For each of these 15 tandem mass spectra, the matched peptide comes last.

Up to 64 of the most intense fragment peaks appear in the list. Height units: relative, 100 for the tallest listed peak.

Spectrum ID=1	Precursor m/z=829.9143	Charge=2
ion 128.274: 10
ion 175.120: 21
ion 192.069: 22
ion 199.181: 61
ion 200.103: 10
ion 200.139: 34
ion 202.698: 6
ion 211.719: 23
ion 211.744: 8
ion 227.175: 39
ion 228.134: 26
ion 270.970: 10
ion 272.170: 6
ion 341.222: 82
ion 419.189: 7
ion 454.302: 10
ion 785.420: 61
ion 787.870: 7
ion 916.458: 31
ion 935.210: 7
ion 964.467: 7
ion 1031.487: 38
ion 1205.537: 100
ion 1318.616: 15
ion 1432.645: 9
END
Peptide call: ILNIC[+71.0371]DMPVGIEDR
ID confidence: strong
Also possible: none
Protein match: Maltose-6'-phosphate glucosidase (glvA, P54716); Protein's organism: Bacillus subtilis; Measured neutral mass: 1657.814 Da
Identified fragments: 175.120: y(1); 419.189: y(3); 785.420: y(7); 916.458: y(8); 1031.487: y(9); 1205.537: y(10); 1318.616: y(11); 1432.645: y(12); 227.175: b(2); 341.222: b(3); 454.302: b(4); 199.181: a(2); 200.139: internal LN-CO; 228.134: internal LN

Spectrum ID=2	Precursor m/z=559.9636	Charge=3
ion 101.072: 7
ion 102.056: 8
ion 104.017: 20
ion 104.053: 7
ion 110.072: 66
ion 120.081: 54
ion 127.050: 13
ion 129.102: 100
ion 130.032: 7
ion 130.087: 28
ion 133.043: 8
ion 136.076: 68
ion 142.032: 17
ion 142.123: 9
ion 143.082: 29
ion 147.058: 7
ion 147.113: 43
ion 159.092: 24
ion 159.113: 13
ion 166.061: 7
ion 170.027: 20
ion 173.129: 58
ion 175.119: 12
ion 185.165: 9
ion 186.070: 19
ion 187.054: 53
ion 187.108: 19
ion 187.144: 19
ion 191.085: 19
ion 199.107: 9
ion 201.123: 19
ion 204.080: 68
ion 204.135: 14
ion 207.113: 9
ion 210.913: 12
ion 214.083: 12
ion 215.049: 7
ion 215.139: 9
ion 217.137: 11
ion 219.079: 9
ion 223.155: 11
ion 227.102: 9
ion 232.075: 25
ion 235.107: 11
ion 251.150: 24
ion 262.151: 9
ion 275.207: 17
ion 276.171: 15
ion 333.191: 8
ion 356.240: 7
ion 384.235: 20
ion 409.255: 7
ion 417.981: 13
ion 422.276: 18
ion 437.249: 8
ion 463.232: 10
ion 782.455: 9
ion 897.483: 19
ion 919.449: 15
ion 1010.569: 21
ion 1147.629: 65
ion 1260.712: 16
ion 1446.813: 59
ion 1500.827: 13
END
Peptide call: GC[+71.0371]SVLHLDFNVFKK
ID confidence: strong
Also possible: none
Protein match: Uncharacterized protein YxiG (yxiG, P42299); Protein's organism: Bacillus subtilis; Measured neutral mass: 1676.869 Da
Identified fragments: 147.113: y(1); 275.207: y(2); 422.276: y(3); 782.455: y(6); 897.483: y(7); 1010.569: y(8); 1147.629: y(9); 1260.712: y(10); 1446.813: y(12); 232.075: b(2); 129.102: y(1)-H2O; 130.087: y(1)-NH3; 204.080: a(2); 437.249: internal SVLH; 110.072: immonium H; 120.081: immonium F

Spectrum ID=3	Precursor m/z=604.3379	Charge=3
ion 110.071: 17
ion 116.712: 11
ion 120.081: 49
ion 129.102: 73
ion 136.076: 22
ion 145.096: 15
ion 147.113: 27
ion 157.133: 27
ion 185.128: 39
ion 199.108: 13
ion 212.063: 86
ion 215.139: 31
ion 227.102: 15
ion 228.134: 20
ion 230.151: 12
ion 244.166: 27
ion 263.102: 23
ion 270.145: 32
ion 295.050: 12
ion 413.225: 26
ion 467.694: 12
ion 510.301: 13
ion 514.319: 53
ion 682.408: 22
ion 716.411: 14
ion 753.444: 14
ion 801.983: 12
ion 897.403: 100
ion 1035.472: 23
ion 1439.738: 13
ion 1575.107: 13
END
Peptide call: RMIIPAANLDGWTKPK
ID confidence: strong
Also possible: none
Backbone bonds with an ion: 7 of 15; Protein match: DNA repair protein RadA (radA, P37572); Protein's organism: Bacillus subtilis; Measured neutral mass: 1809.992 Da
Identified fragments: 147.113: y(1); 244.166: y(2); 716.411: y(6); 514.319: b(4); 682.408: b(6); 753.444: b(7); 1439.738: b(13); 129.102: y(1)-H2O

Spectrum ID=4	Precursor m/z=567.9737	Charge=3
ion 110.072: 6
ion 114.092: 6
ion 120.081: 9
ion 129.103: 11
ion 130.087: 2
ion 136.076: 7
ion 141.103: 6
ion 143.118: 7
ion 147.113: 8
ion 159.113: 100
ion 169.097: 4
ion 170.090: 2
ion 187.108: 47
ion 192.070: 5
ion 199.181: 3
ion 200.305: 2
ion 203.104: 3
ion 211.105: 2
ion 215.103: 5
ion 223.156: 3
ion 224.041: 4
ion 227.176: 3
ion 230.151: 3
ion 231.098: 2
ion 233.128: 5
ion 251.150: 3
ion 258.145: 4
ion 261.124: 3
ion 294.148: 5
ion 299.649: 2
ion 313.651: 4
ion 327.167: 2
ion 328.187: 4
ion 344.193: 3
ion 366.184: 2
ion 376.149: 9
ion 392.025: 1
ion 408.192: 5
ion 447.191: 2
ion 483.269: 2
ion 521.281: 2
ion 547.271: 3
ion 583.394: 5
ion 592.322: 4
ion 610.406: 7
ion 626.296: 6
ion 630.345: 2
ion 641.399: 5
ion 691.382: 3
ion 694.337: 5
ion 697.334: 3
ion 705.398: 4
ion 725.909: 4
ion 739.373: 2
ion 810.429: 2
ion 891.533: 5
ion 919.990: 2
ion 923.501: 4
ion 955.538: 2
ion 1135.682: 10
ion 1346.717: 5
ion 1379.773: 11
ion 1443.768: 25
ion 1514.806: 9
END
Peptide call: SVAPYDLHILALNM[Oxidation]K picked at isotope +1
ID confidence: strong
Also possible: none
Backbone bonds with an ion: 9 of 14; Measured neutral mass: 1700.899 Da (M+1 peak)
Identified fragments: 147.113: y(1); 294.148: y(2); 408.192: y(3); 521.281: y(4); 705.398: y(6); 955.538: y(8); 1346.717: y(11); 1443.768: y(12); 1514.806: y(13); 187.108: b(2); 258.145: b(3); 129.103: y(1)-H2O; 130.087: y(1)-NH3; 344.193: y(3)-CH4SO; 641.399: y(6)-CH4SO; 1379.773: y(12)-CH4SO; 169.097: b(2)-H2O; 159.113: a(2); 230.151: a(3); 199.181: internal IL-CO; 223.156: internal LH-CO; 227.176: internal IL; 233.128: internal PY-CO; 251.150: internal LH; 261.124: internal PY; 376.149: internal PYD; 447.191: internal APYD; 626.296: internal PYDLH; 110.072: immonium H; 136.076: immonium Y

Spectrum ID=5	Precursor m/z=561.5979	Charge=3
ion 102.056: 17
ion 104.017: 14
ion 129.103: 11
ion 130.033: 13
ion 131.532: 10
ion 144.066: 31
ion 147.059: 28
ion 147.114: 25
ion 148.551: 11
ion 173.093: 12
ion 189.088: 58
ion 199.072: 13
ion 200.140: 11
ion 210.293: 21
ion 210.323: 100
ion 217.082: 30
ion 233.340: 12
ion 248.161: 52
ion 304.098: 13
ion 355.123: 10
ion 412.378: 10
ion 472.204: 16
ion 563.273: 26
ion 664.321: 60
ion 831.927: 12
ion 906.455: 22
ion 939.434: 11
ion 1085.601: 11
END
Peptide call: DTSSVLC[+71.0371]ELTAEDTK
ID confidence: strong
Also possible: none
Protein match: Surfactin synthase subunit 2 (srfAB, Q04747); Protein's organism: Bacillus subtilis; Measured neutral mass: 1681.772 Da
Identified fragments: 147.114: y(1); 248.161: y(2); 563.273: y(5); 664.321: y(6); 906.455: y(8); 217.082: b(2); 129.103: y(1)-H2O; 173.093: y(3)-H2O^2+; 199.072: b(2)-H2O; 472.204: b(5)-H2O; 189.088: a(2); 304.098: internal C[+71.0371]E; 102.056: immonium E

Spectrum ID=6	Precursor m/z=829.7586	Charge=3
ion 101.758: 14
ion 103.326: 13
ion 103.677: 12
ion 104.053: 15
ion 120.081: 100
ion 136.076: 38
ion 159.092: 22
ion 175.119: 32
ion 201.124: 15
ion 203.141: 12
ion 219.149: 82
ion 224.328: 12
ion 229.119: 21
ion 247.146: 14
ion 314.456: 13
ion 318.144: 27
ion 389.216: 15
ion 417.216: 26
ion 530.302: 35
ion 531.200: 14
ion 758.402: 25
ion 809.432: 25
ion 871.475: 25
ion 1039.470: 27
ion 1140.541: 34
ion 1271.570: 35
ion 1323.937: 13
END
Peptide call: VFPGYVLVEIVMTDDSWYVVR
ID confidence: strong
Also possible: none
Backbone bonds with an ion: 6 of 20; Protein match: Transcription termination/antitermination protein NusG (nusG, Q06795); Protein's organism: Bacillus subtilis; Measured neutral mass: 2486.254 Da
Identified fragments: 175.119: y(1); 809.432: y(6); 1039.470: y(8); 1140.541: y(9); 1271.570: y(10); 247.146: b(2); 219.149: a(2); 201.124: internal VE-CO; 229.119: internal VE; 318.144: internal PGY; 417.216: internal PGYV; 530.302: internal PGYVL; 104.053: immonium M; 120.081: immonium F; 136.076: immonium Y; 159.092: immonium W

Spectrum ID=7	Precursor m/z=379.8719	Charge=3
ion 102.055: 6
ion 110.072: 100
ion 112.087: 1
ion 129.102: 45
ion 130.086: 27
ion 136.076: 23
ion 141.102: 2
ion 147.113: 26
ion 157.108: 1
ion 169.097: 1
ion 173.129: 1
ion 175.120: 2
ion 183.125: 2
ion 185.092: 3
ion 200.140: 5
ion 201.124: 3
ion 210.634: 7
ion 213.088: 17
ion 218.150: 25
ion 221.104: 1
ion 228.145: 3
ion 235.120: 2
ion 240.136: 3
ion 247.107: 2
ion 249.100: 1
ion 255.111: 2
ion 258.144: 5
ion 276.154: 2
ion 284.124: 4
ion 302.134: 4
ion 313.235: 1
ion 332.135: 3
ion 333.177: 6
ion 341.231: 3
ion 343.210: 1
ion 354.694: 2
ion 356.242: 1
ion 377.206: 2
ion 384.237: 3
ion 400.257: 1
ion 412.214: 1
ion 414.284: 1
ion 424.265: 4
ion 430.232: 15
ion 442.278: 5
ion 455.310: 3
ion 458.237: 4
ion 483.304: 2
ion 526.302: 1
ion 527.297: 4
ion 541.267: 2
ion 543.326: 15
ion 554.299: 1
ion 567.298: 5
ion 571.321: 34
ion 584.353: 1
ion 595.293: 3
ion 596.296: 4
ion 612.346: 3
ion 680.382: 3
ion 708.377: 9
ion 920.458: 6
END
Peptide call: RALTEHPDAK
ID confidence: very strong
Also possible: none
Backbone bonds with an ion: 8 of 9; Protein match: Arginine decarboxylase (speA, P21885); Protein's organism: Bacillus subtilis; Measured neutral mass: 1136.594 Da
Identified fragments: 147.113: y(1); 218.150: y(2); 333.177: y(3); 430.232: y(4); 567.298: y(5); 228.145: b(2); 341.231: b(3); 442.278: b(4); 571.321: b(5); 708.377: b(6); 354.694: b(6)^2+; 920.458: b(8); 129.102: y(1)-H2O; 130.086: y(1)-NH3; 200.140: y(2)-H2O; 201.124: y(2)-NH3; 412.214: y(4)-H2O; 424.265: b(4)-H2O; 554.299: b(5)-NH3; 313.235: a(3); 414.284: a(4); 543.326: a(5); 680.382: a(6); 185.092: internal PD-CO; 213.088: internal PD; 235.120: internal HP; 284.124: internal PDA; 102.055: immonium E; 110.072: immonium H; 112.087: immonium R-NH3

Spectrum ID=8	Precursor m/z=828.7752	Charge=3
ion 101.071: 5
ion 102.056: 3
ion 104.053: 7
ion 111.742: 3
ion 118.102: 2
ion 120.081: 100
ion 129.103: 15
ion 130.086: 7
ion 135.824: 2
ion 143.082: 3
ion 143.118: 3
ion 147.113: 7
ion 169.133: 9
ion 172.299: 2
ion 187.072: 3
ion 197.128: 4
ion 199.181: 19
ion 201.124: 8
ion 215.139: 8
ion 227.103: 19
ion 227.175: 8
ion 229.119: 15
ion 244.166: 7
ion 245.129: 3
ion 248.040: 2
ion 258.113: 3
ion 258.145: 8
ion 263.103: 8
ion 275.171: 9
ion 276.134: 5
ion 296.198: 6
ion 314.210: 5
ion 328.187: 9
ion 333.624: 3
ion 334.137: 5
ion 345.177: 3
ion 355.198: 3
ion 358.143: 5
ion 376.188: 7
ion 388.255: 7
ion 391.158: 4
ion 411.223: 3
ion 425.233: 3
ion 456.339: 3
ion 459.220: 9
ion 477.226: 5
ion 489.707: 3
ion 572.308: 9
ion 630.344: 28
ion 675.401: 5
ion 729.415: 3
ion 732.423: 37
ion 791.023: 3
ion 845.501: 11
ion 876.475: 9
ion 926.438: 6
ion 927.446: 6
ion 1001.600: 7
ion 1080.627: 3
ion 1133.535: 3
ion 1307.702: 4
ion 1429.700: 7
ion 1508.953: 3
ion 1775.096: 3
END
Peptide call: IDFLTLFPEMFEGVLGSSILQK
ID confidence: strong
Also possible: none
Backbone bonds with an ion: 9 of 21; Protein match: tRNA (guanine-N(1)-)-methyltransferase (trmD, O31741); Protein's organism: Bacillus subtilis; Measured neutral mass: 2483.304 Da
Identified fragments: 147.113: y(1); 275.171: y(2); 388.255: y(3); 675.401: y(6); 732.423: y(7); 845.501: y(8); 1001.600: y(10); 229.119: b(2); 376.188: b(3); 129.103: y(1)-H2O; 130.086: y(1)-NH3; 258.145: y(2)-NH3; 630.344: y(12)-H2O^2+; 572.308: b(5)-H2O; 201.124: a(2); 187.072: internal EG; 197.128: internal LT-H2O; 199.181: internal IL-CO; 215.139: internal LT; 227.103: internal PE; 227.175: internal IL; 245.129: internal FP; 263.103: internal DF; 296.198: internal SIL-H2O; 314.210: internal SIL; 334.137: internal FEG; 345.177: internal LGSS; 358.143: internal PEM; 101.071: immonium Q; 102.056: immonium E; 104.053: immonium M; 120.081: immonium F

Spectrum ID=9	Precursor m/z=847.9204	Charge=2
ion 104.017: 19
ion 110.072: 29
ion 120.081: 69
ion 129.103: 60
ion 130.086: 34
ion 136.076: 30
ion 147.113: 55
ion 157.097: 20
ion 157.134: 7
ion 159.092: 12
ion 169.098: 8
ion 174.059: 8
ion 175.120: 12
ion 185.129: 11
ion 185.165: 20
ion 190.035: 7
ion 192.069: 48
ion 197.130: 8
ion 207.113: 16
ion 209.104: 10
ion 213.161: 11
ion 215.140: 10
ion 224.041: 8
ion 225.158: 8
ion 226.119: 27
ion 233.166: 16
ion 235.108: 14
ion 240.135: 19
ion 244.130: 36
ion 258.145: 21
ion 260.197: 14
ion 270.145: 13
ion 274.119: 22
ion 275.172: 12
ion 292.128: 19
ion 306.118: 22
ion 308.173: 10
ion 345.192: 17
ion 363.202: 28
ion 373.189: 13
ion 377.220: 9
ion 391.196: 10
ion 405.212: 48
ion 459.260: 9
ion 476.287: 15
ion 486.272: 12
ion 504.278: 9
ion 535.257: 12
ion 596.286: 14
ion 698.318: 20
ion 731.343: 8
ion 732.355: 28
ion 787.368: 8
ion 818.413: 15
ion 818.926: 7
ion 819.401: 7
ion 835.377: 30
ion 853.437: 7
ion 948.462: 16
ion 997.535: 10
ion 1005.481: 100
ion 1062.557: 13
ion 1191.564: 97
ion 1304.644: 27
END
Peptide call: VGSFLWGLHYEMQK
ID confidence: very strong
Also possible: none
Backbone bonds with an ion: 11 of 13; Protein match: Oxygen-independent coproporphyrinogen-III oxidase-like protein HemZ (hemZ, Q796V8); Protein's organism: Bacillus subtilis; Measured neutral mass: 1693.826 Da
Identified fragments: 147.113: y(1); 275.172: y(2); 535.257: y(4); 698.318: y(5); 835.377: y(6); 948.462: y(7); 1005.481: y(8); 1191.564: y(9); 596.286: y(9)^2+; 1304.644: y(10); 157.097: b(2); 244.130: b(3); 391.196: b(4); 504.278: b(5); 997.535: b(9); 130.086: y(1)-NH3; 258.145: y(2)-NH3; 226.119: b(3)-H2O; 373.189: b(4)-H2O; 486.272: b(5)-H2O; 129.103: a(2); 363.202: a(4); 476.287: a(5); 207.113: internal SF-CO; 235.108: internal SF; 274.119: internal GSF-H2O; 292.128: internal GSF; 308.173: internal GLH; 405.212: internal GSFL; 110.072: immonium H; 120.081: immonium F; 136.076: immonium Y; 159.092: immonium W

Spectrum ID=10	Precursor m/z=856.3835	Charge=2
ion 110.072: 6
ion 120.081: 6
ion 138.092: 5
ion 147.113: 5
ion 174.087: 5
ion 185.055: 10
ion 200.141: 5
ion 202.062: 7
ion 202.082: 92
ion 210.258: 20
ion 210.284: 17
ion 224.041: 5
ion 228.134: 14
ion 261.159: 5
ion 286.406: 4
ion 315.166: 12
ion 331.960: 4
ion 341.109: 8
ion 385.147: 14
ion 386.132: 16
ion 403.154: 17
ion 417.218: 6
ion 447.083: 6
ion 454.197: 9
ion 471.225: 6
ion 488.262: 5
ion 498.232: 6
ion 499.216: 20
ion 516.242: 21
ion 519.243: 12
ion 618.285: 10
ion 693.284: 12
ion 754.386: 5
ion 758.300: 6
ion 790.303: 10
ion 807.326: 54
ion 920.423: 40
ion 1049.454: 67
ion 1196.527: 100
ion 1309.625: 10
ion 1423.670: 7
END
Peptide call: SNSNLFEINC[+71.0371]NEEK
ID confidence: strong
Also possible: none
Protein match: Immunity protein WapI (wapI, Q07836); Protein's organism: Bacillus subtilis; Measured neutral mass: 1710.752 Da
Identified fragments: 147.113: y(1); 519.243: y(4); 693.284: y(5); 807.326: y(6); 920.423: y(7); 1049.454: y(8); 1196.527: y(9); 1309.625: y(10); 1423.670: y(11); 202.082: b(2); 403.154: b(4); 516.242: b(5); 790.303: y(6)-NH3; 185.055: b(2)-NH3; 385.147: b(4)-H2O; 386.132: b(4)-NH3; 498.232: b(5)-H2O; 499.216: b(5)-NH3; 174.087: a(2); 200.141: internal NL-CO; 228.134: internal NL; 261.159: internal LF; 315.166: internal SNL; 120.081: immonium F

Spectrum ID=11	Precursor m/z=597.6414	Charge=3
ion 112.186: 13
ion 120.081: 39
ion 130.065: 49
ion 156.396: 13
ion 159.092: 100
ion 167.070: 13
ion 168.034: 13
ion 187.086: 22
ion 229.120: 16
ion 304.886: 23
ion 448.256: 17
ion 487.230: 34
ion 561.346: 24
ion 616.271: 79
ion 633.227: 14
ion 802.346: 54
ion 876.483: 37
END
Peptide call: GRSADEWLDTVLGMLK
ID confidence: strong
Also possible: none
Backbone bonds with an ion: 6 of 15; Protein match: Transcription-repair-coupling factor (mfd, P37474); Protein's organism: Bacillus subtilis; Measured neutral mass: 1789.902 Da
Identified fragments: 448.256: y(4); 561.346: y(5); 876.483: y(8); 487.230: b(5); 616.271: b(6); 802.346: b(7); 229.120: internal LD; 159.092: immonium W

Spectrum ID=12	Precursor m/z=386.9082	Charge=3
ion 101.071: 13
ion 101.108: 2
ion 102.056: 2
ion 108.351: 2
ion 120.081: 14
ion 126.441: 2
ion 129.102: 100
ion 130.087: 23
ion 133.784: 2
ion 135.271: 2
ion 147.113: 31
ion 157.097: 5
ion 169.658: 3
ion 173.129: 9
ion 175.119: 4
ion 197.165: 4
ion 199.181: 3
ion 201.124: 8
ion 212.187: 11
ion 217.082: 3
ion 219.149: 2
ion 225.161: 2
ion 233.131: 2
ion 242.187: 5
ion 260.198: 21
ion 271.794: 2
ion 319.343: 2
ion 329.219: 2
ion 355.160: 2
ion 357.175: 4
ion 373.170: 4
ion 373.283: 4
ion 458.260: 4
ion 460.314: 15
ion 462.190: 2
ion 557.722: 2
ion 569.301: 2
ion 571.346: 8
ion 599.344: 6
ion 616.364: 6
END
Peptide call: IKSELQSLLK
ID confidence: very strong
Also possible: none
Backbone bonds with an ion: 8 of 9; Protein match: Chaperone protein HtpG (htpG, P46208); Protein's organism: Bacillus subtilis; Measured neutral mass: 1157.703 Da
Identified fragments: 147.113: y(1); 260.198: y(2); 373.283: y(3); 460.314: y(4); 242.187: b(2); 329.219: b(3); 458.260: b(4); 571.346: b(5); 129.102: y(1)-H2O; 130.087: y(1)-NH3; 225.161: b(2)-NH3; 101.071: immonium Q; 101.108: immonium K; 102.056: immonium E

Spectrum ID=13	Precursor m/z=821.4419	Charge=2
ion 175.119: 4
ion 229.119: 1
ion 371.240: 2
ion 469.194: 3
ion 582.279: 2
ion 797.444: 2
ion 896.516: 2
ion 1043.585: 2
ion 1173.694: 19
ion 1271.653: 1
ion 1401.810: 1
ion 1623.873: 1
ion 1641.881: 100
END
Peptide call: [-17.0265]-QELDLFVC[+71.0371]LRPVR
ID confidence: strong
Also possible: none
Protein match: Isocitrate dehydrogenase [NADP] (icd, P39126); Protein's organism: Bacillus subtilis; Measured neutral mass: 1640.869 Da
Identified fragments: 175.119: y(1); 371.240: y(3); 1173.694: y(9); 1401.810: y(11); 469.194: b(4); 582.279: b(5); 1271.653: b(10); 797.444: y(6)-NH3; 896.516: y(7)-NH3; 1043.585: y(8)-NH3; 1641.881: precursor

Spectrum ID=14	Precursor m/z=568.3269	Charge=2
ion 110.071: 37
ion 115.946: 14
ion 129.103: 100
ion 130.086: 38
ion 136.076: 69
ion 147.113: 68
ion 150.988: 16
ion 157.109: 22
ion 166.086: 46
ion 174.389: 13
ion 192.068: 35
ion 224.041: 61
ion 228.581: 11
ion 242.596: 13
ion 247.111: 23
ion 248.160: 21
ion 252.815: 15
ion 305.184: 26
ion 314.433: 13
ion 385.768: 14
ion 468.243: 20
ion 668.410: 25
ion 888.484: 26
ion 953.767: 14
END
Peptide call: RPTLSLYGTK
ID confidence: strong
Also possible: none
Backbone bonds with an ion: 4 of 9; Protein match: Type II restriction enzyme BsuMI component YdjA (ydjA, O34303); Protein's organism: Bacillus subtilis; Measured neutral mass: 1134.639 Da
Identified fragments: 147.113: y(1); 248.160: y(2); 305.184: y(3); 468.243: y(4); 668.410: b(6); 888.484: b(8); 129.103: y(1)-H2O; 130.086: y(1)-NH3; 136.076: immonium Y

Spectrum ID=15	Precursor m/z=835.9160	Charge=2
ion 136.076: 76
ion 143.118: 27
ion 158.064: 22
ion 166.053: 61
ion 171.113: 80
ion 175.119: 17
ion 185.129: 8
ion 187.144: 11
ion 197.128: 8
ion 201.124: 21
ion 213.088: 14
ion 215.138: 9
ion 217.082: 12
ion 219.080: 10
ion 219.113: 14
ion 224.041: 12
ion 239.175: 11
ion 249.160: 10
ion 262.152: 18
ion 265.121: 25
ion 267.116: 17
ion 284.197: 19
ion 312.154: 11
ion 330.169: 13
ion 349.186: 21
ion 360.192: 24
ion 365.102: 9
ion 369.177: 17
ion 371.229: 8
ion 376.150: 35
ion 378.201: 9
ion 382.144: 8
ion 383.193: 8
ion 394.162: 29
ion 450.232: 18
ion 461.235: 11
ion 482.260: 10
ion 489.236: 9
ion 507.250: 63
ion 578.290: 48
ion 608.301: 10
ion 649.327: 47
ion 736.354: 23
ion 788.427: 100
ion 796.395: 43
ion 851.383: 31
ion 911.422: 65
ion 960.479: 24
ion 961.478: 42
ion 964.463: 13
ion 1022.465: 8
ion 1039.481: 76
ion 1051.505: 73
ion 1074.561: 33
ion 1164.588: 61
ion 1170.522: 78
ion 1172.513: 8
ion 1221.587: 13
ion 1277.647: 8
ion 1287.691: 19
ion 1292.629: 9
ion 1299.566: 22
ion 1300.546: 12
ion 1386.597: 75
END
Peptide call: ETYILSLDQGTTSSR
ID confidence: very strong
Also possible: none
Backbone bonds with an ion: 11 of 14; Protein match: Glycerol kinase (glpK, P18157); Protein's organism: Bacillus subtilis; Measured neutral mass: 1669.817 Da
Identified fragments: 175.119: y(1); 262.152: y(2); 349.186: y(3); 450.232: y(4); 608.301: y(6); 736.354: y(7); 851.383: y(8); 964.463: y(9); 1051.505: y(10); 1164.588: y(11); 1277.647: y(12); 394.162: b(3); 507.250: b(4); 1221.587: b(11); 213.088: b(2)-H2O; 376.150: b(3)-H2O; 489.236: b(4)-H2O; 360.192: internal TYI-H2O; 378.201: internal TYI; 136.076: immonium Y

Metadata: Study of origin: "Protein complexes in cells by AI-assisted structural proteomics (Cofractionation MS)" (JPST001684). The sample derives from Bacillus subtilis subsp. subtilis str. 168. The proteins were cleaved with trypsin. Data were collected on Q Exactive.